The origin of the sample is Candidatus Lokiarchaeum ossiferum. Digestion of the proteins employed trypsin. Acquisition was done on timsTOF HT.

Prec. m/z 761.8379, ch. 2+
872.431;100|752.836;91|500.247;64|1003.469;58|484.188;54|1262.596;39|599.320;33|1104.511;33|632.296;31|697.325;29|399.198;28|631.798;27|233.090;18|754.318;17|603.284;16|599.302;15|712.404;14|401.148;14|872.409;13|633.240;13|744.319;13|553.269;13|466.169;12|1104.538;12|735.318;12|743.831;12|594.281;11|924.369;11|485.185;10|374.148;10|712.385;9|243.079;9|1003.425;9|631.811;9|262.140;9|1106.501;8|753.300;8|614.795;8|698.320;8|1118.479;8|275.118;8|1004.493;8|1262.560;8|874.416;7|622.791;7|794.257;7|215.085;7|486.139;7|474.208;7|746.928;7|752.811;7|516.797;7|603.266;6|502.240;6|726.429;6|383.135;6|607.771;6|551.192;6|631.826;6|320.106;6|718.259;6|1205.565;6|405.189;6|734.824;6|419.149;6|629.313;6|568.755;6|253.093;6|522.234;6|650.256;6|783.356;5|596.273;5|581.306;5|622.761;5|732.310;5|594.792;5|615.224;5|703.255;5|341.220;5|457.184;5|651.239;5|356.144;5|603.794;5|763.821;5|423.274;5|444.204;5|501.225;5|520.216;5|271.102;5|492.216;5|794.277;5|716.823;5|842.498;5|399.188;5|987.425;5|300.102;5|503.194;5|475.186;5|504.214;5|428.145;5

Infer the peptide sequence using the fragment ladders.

Converting the precursor at m/z 761.8379 (2+) to neutral mass gives 1521.661 Da.

y series, read from the C-terminus, starting from water plus a proton (19.018):
y2 262.140: +243.122 = maybe D + K, or R + S; order not shown
y3 399.198: +137.058 = H
y4 500.247: +101.049 = T
y5 599.320: +99.073 = V
y6 712.404: +113.084 = L/I
y7 872.431: +160.027 = C(+57.02)
y8 1003.469: +131.038 = M
y9 1104.511: +101.042 = T
y10 1205.565: +101.054 = T
y11 1262.596: +57.031 = G
Step from the last y ion to MH+: 260.07 = maybe E + M; order not shown

Starting from a proton (1.007), the b series reads from the N-terminus:
b? 520.216: +519.209 = an unresolved gap
b? 651.239: +131.023 = M
b? 924.369: +273.130 = maybe C(+57.02) + L/I, or S + W; order not shown

Reading, N- to C-terminus: {260.07}GTTMC[Carbamidomethyl]LVTH{243.122} (unresolved stretches are given as masses). I and L are not distinguished.

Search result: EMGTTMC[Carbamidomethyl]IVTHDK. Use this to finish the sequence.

EM weighs 260.083, for the gap of 260.07.
DK weighs 243.122, for the gap of 243.122.
Calculated mass 1521.663 Da; observed 1521.661 Da.

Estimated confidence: 99%
Assigned peaks: b2-18 = 243.08, internal-HD = 253.09, y2 = 262.14, b3-18 = 300.10, y3 = 399.20, b4-18 = 401.15, a5 = 492.22, y4 = 500.25, y8^2 = 502.24, b5 = 520.22, y5-18 = 581.31, y10-18^2 = 594.28, y5 = 599.32, y10^2 = 603.28, y11-18^2 = 622.79, y11^2 = 631.80, y11^2 M+1 = 632.30, b6-18 = 633.24, b6 = 651.24, y12^2 = 697.33, y6 = 712.40, prec-18^2 = 752.84, y7 = 872.43, b8 = 924.37, y8 = 1003.47, y9 = 1104.51, y10 = 1205.57, y11 = 1262.60